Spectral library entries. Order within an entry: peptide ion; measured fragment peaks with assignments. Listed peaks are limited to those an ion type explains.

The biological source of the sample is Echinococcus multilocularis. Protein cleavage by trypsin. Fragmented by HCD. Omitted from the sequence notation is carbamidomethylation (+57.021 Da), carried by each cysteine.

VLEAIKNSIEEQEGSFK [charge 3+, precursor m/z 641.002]
147.1127=189 y1
157.1333=183 AI-CO internal
173.0917=75 EA-CO internal
173.1280=93 SI-CO internal
185.1278=75 AI internal
185.1649=999 a2
201.0871=216 EA internal
201.1232=102 SI internal
213.1601=403 b2
215.1395=106 LE-CO internal
242.1854=68 IK internal
243.1338=104 LE internal
294.1811=103 y2
314.1711=175 LEA internal
330.1658=218 SIE internal
381.2122=76 y3
413.2389=72 b4
419.7423=148 b8-NH3 2+
428.2482=47 b8 2+
438.2347=207 y4
442.2687=122 EAIK internal
567.2815=128 y5
678.3079=106 y6-NH3
695.3373=67 y6
698.3396=136 y12 2+
806.3728=64 y7-H2O
824.3749=184 y7
838.4761=349 b8-NH3
846.4124=87 y15-NH3 2+
854.9216=75 y15 2+
935.4097=67 y8-H2O
951.5652=50 b9-NH3
953.4091=272 y8
1066.5004=71 y9
1153.5408=130 y10
1267.5784=211 y11
1395.6603=68 y12
Certainty: 0.99